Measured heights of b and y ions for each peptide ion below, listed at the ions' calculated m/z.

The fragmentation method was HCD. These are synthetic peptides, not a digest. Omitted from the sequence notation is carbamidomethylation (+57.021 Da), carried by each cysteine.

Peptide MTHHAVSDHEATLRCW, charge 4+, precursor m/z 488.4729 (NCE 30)
607.281 / 1.00 y(15)^3
806.398 / 0.73 y(6)
791.365 / 0.67 y(13)^2
573.599 / 0.64 y(14)^3
735.361 / 0.64 y(5)
382.498 / 0.46 b(10)^3
205.097 / 0.39 y(1)
722.836 / 0.37 y(12)^2
508.722 / 0.33 b(9)^2
521.229 / 0.33 y(3)
637.783 / 0.33 y(10)^2
634.313 / 0.32 y(4)
527.912 / 0.30 y(13)^3
536.753 / 0.28 y(8)^2
935.440 / 0.26 y(7)
687.317 / 0.23 y(11)^2
339.484 / 0.21 b(9)^3
406.177 / 0.17 b(11)^3
233.095 / 0.16 b(2)
440.193 / 0.16 b(8)^2
289.629 / 0.15 b(5)^2
365.128 / 0.15 y(2)
370.154 / 0.15 b(3)
507.213 / 0.12 b(4)
879.378 / 0.11 b(8)
254.110 / 0.09 b(4)^2
573.243 / 0.09 b(10)^2
578.250 / 0.09 b(5)
339.163 / 0.08 b(6)^2
594.267 / 0.08 y(9)^2
368.184 / 0.06 y(5)^2
608.762 / 0.05 b(11)^2
582.931 / 0.04 b(15)^3
1072.499 / 0.04 y(8)
529.588 / 0.03 b(14)^3
677.319 / 0.03 b(6)
1274.558 / 0.03 y(10)
1373.627 / 0.03 y(11)
317.660 / 0.02 y(4)^2
659.286 / 0.02 b(12)^2

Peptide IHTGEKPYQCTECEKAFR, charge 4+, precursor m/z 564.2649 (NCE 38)
251.150 / 1.00 b(2)
393.224 / 0.61 y(3)
810.393 / 0.52 y(6)
521.319 / 0.48 y(4)
794.848 / 0.46 y(12)^2
939.435 / 0.31 y(7)
175.119 / 0.30 y(1)
650.362 / 0.30 y(5)
1200.514 / 0.30 y(9)
1040.483 / 0.28 y(8)
322.187 / 0.24 y(2)
600.760 / 0.21 y(9)^2
746.321 / 0.21 y(11)^2
405.700 / 0.19 y(6)^2
664.790 / 0.16 y(10)^2
1328.572 / 0.10 y(10)
352.198 / 0.08 b(3)
520.745 / 0.08 y(8)^2
530.234 / 0.08 y(12)^3
668.637 / 0.08 y(16)^3
858.895 / 0.07 y(13)^2
470.221 / 0.05 y(7)^2
538.262 / 0.05 b(5)
634.954 / 0.05 y(15)^3
261.163 / 0.04 y(4)^2
658.309 / 0.04 b(11)^2
923.417 / 0.04 y(14)^2
1491.635 / 0.04 y(11)
1588.688 / 0.04 y(12)
572.933 / 0.03 y(13)^3
951.927 / 0.02 y(15)^2

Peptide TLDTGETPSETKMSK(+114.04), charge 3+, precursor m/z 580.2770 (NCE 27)
1021.498 / 1.00 y(8)
511.253 / 0.68 y(8)^2
215.139 / 0.54 b(2)
762.846 / 0.43 y(13)^2
561.777 / 0.26 y(9)^2
924.445 / 0.22 y(7)
330.166 / 0.19 b(3)
654.809 / 0.18 y(11)^2
708.371 / 0.18 y(5)
837.413 / 0.18 y(6)
1122.546 / 0.17 y(9)
261.156 / 0.15 y(1)
617.278 / 0.12 b(6)
705.332 / 0.12 y(12)^2
348.188 / 0.11 y(2)
431.214 / 0.10 b(4)
479.228 / 0.10 y(3)
607.323 / 0.09 y(4)
718.325 / 0.08 b(7)
696.322 / 0.05 b(13)^2
488.235 / 0.04 b(5)

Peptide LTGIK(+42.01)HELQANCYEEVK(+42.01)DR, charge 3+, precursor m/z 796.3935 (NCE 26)
817.405 / 1.00 y(6)
980.468 / 0.74 y(7)
704.356 / 0.70 b(12)^2
688.362 / 0.55 y(5)
460.251 / 0.44 y(3)
559.320 / 0.40 y(4)
1140.499 / 0.40 y(8)
1062.594 / 0.36 b(9)
1254.542 / 0.33 y(9)
531.801 / 0.30 b(9)^2
567.319 / 0.28 b(10)^2
1247.674 / 0.28 b(11)
1133.631 / 0.26 b(10)
934.536 / 0.25 b(8)
624.341 / 0.23 b(11)^2
1325.579 / 0.21 y(10)
175.119 / 0.12 y(1)
570.753 / 0.12 y(8)^2
821.452 / 0.10 b(7)
1001.968 / 0.10 y(15)^2
290.146 / 0.08 y(2)
914.930 / 0.07 b(15)^2
627.775 / 0.06 y(9)^2

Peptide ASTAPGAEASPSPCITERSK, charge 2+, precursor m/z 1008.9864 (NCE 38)
1174.589 / 1.00 y(10)
1261.620 / 0.43 y(11)
990.504 / 0.35 y(8)
1332.658 / 0.33 y(12)
843.909 / 0.26 y(16)^2
1686.812 / 0.20 y(16)
1461.700 / 0.18 y(13)
620.336 / 0.17 y(5)
390.246 / 0.15 y(3)
1077.536 / 0.14 y(9)
973.468 / 0.09 y(19)^2
260.124 / 0.08 b(3)
1589.759 / 0.07 y(15)
519.289 / 0.04 y(4)
733.420 / 0.04 y(6)
1532.737 / 0.04 y(14)
587.798 / 0.03 y(10)^2
159.076 / 0.02 b(2)
331.161 / 0.02 b(4)
485.235 / 0.02 b(6)
685.315 / 0.02 b(8)
879.428 / 0.02 y(17)^2
893.451 / 0.02 y(7)
234.145 / 0.01 y(2)
556.273 / 0.01 b(7)
795.383 / 0.01 y(15)^2